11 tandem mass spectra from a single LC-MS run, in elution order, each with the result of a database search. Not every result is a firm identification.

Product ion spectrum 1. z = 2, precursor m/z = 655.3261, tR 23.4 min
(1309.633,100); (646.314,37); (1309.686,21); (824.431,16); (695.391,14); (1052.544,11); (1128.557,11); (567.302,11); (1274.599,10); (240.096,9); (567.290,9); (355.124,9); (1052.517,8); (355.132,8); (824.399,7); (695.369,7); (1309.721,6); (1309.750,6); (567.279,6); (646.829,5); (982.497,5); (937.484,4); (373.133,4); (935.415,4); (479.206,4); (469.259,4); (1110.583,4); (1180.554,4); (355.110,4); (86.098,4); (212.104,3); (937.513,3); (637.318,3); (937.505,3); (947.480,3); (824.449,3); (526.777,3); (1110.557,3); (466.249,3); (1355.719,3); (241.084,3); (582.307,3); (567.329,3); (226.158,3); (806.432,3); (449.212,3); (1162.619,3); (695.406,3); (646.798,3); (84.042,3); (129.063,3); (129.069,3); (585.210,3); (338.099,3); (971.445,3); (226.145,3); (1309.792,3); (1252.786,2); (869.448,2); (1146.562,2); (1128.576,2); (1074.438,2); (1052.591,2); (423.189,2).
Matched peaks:
86.10: Imm-L/I
240.10: b2-18
241.08: b2-17
355.12: b3-18
373.13: b3
449.21: y3-17
466.25: y3
469.26: y7(2+)
526.78: y8(2+)
567.29: y4
646.31: p-18(2+)
646.80: p-17(2+)
695.39: y5
824.43: y6
937.51: y7
982.50: b8-18
1052.54: y8
1110.56: b9-18
1128.56: b9
Call: EQDLEKTRQY
Match probability: 99%
Precursor mass error: +5.1 ppm
Cleavages seen: 7 of 9
Species: Homo sapiens
Order taken from the database: E1-Q2, R8-Q9

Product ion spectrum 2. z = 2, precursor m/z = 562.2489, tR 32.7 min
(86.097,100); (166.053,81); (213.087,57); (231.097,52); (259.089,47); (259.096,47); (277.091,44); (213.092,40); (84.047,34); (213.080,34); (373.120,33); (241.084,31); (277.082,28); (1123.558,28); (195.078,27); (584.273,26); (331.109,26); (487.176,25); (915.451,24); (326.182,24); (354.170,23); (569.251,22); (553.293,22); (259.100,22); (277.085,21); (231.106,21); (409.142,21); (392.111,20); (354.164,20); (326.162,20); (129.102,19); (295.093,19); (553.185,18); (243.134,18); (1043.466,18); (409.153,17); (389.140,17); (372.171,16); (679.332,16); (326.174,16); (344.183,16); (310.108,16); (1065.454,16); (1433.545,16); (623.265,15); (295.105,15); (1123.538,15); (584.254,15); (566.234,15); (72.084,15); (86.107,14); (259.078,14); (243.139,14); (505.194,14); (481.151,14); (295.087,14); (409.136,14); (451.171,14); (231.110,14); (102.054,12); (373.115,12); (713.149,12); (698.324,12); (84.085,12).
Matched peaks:
86.10: Imm-L/I
102.05: a1
166.05: y1
231.10: a2
241.08: b2-18
259.09: b2
277.09: y2-18
295.09: y2
344.18: a3
354.16: b3-18
372.17: b3
392.11: y3-17
409.14: y3
505.19: y4-17
584.25: b5-18
623.27: y5
Call: EEIETLNEM[Oxidation]
Match probability: 98%
Precursor mass error: +7.3 ppm
Cleavages seen: 6 of 8
Species: Homo sapiens
Order taken from the database: T5-L6

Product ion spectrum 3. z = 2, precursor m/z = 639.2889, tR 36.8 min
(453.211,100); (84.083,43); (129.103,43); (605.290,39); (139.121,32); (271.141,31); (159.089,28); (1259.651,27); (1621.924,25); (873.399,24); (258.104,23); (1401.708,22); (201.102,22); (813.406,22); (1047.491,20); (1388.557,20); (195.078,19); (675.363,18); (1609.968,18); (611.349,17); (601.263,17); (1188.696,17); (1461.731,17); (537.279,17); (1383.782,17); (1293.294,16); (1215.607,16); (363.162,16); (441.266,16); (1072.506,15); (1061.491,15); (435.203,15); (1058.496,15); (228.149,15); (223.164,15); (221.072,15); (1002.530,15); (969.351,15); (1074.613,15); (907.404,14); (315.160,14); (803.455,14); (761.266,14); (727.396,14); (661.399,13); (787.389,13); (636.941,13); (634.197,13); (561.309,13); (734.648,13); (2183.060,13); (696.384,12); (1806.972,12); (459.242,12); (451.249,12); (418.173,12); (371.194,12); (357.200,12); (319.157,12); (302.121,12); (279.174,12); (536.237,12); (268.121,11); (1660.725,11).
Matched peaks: none
Call: unknown

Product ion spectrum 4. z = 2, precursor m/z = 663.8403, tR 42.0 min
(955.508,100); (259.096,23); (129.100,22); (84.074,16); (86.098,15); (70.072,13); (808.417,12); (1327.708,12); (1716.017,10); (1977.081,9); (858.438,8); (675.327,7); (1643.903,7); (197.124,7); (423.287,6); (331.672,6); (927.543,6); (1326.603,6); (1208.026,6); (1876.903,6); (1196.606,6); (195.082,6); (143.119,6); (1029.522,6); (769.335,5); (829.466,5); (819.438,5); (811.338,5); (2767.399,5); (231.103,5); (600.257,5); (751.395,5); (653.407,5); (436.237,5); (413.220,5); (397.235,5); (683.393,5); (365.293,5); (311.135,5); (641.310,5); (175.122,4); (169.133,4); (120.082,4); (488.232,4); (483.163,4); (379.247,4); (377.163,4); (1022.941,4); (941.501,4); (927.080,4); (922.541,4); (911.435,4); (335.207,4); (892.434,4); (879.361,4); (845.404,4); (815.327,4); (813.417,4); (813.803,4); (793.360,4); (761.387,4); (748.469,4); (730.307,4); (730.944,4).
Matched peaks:
86.10: Imm-L/I
120.08: Imm-F
231.10: a2
259.10: b2
331.67: y5(2+)
436.24: y3
761.39: y6
858.44: y7
955.51: y8
Call: EEIPPVPENRF
Match probability: 70%

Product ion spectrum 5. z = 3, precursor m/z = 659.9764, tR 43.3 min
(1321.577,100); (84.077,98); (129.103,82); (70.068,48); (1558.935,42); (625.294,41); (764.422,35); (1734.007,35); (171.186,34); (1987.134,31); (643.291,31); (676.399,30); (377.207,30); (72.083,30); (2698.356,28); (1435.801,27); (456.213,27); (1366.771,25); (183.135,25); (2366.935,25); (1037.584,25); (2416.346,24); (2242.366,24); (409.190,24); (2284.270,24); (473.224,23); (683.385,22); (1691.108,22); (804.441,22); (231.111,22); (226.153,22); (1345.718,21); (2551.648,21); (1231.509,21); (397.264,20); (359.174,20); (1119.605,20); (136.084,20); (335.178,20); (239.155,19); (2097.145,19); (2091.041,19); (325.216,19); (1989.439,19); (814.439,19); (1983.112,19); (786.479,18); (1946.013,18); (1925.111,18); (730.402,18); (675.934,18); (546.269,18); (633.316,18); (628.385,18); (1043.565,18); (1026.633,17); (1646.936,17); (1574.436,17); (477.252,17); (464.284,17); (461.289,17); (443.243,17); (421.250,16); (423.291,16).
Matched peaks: none
Call: unknown

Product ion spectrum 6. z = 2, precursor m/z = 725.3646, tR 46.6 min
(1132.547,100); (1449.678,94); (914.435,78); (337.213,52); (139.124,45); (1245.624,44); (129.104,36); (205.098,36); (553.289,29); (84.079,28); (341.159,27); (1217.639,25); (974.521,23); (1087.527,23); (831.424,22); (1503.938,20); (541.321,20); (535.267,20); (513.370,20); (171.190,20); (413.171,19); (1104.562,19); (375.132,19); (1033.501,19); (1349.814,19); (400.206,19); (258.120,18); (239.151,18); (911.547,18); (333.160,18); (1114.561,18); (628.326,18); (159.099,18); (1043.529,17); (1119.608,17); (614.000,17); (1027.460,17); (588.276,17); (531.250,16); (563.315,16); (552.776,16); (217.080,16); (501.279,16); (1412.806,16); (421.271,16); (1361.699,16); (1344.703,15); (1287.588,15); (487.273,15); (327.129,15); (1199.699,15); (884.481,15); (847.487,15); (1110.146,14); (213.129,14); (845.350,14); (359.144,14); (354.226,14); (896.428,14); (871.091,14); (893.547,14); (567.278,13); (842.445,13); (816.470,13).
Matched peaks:
205.10: y1
217.08: b2
327.13: int. PND
400.21: b7(2+)
501.28: b4
531.25: b9(2+)
896.43: b8-18
914.44: b8
1087.53: y9-18
1132.55: b10
1245.62: b11
Call: SEKRSPNDFALW
Match probability: 95%
Precursor mass error: +6.8 ppm
Cleavages seen: 7 of 11
Species: Homo sapiens
Order taken from the database: S1-E2, K3-R4, S5-N7

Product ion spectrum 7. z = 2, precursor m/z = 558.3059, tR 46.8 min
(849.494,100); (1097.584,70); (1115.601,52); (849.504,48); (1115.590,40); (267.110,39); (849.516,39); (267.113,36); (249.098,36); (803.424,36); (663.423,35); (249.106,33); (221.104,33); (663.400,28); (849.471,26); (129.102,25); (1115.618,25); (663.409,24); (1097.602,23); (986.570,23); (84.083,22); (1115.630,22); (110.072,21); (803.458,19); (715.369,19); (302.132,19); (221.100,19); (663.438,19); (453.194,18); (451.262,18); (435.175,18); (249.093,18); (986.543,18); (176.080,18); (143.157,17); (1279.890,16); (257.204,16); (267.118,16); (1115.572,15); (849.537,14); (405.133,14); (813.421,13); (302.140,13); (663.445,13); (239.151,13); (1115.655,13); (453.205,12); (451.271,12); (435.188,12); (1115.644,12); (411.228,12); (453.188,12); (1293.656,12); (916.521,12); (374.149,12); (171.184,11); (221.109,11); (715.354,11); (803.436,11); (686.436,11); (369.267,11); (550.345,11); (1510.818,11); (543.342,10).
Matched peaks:
110.07: Imm-H
249.10: b2-18
267.11: b2
411.23: b6(2+)
435.18: b3-18
451.26: y3
453.19: b3
550.35: y4
663.42: y5
803.44: b6-18
849.49: y6
916.52: b7-18
986.57: y7
1115.60: p
Call: EHWLVRIY
Match probability: 99%
Precursor mass error: +4.4 ppm
Cleavages seen: 6 of 7
Order taken from the database: I7-Y8

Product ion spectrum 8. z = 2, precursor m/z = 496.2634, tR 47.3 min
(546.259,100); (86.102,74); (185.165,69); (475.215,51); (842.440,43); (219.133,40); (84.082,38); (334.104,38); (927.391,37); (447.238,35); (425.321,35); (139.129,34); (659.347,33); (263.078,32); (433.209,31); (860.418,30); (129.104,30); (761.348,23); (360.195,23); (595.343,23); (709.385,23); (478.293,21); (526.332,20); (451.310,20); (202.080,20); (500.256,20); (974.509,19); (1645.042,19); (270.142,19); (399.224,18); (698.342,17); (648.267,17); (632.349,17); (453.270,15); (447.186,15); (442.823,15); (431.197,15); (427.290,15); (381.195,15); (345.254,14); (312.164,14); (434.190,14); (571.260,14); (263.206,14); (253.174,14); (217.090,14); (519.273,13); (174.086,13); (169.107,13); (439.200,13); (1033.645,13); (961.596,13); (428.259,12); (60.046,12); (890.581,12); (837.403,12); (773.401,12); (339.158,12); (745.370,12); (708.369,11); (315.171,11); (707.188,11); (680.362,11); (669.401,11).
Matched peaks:
185.17: a2
219.13: y2
315.17: y3-18
334.10: int. M[Oxidation]DA
360.20: b3
475.22: b4
546.26: b5
595.34: b6-64
659.35: b6
709.39: b7-64
761.35: y7-18
773.40: b7
860.42: b8
Call: VIM[Oxidation]DALNSL
Match probability: 90%
Precursor mass error: +6.7 ppm
Cleavages seen: 6 of 8
Species: Homo sapiens
Order taken from the database: V1-M3

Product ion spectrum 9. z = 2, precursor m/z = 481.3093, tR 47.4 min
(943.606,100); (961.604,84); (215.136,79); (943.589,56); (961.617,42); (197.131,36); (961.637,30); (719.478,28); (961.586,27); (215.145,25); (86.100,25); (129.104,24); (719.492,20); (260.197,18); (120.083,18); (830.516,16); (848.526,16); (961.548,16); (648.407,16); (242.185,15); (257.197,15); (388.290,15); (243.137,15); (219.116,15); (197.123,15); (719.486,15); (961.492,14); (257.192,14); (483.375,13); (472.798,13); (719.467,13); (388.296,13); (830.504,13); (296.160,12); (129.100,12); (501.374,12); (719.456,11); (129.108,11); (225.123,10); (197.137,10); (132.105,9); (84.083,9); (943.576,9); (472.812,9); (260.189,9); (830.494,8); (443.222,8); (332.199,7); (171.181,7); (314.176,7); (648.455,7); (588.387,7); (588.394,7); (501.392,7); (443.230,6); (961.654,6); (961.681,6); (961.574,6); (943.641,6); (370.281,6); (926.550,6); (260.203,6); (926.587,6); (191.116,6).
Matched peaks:
120.08: Imm-F
215.14: a2
225.12: b2-18
242.19: y2-18
243.14: b2
260.20: y2
296.16: b3-18
314.18: b3
332.20: int. IAF
370.28: y3-18
388.29: y3
443.23: b4-18
472.80: p-17(2+)
501.37: y4
648.46: y5
719.48: y6
830.52: b7
961.60: p
Call: EIAFLKKL
Match probability: 85%
Precursor mass error: +3.4 ppm
Cleavages seen: 6 of 7
Order taken from the database: E1-I2

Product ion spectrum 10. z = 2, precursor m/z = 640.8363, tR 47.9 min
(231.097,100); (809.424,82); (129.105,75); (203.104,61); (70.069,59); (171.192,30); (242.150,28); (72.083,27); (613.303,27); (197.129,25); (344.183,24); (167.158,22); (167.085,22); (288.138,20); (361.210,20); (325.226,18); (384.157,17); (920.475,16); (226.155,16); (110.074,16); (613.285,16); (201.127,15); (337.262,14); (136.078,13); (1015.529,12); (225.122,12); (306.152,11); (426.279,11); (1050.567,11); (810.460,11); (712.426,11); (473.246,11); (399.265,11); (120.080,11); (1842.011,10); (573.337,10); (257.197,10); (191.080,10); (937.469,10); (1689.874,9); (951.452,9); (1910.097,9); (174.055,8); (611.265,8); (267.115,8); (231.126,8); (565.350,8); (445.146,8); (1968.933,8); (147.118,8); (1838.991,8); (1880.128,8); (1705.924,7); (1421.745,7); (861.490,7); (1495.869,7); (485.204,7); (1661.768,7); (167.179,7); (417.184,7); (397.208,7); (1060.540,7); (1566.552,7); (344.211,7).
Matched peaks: none
Call: no reliable match

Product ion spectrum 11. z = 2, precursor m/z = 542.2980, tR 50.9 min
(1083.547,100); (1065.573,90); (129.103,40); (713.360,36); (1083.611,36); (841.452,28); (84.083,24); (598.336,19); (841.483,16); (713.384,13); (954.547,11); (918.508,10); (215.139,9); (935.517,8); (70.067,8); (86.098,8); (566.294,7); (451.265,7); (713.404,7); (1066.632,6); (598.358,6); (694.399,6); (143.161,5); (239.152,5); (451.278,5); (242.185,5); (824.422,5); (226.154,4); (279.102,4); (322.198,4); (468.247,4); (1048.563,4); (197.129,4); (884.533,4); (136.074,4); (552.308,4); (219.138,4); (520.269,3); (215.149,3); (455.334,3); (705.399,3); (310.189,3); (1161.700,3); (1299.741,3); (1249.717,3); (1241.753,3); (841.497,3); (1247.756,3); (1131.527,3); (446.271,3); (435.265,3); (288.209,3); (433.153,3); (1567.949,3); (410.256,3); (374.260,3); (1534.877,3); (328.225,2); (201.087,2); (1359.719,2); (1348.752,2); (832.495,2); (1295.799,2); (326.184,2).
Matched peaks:
86.10: Imm-L/I
136.07: Imm-Y
215.14: a2
435.27: y3
468.25: b4-18
598.34: y4
713.36: y5
824.42: y6-17
841.45: y6
918.51: b7
954.55: y7
Call: ELKDYLRF
Match probability: 99%
Precursor mass error: +5.0 ppm
Cleavages seen: 6 of 7
Species: Homo sapiens
Order taken from the database: L6-R7

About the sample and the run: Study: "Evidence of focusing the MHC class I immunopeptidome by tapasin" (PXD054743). The sample was taken from Homo sapiens. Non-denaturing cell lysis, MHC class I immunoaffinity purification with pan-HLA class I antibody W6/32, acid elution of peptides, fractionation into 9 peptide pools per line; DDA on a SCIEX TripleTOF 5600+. Experimental condition: strain: LCL 721.220; material: B-lymphoblast cell line; genotype: HLA-B*44:02 with tapasin; extract: MHC class I immunoaffinity purified peptides, acid eluted; fraction: 5. Digestion protocol: none (no protease). Instrument = TripleTOF 5600.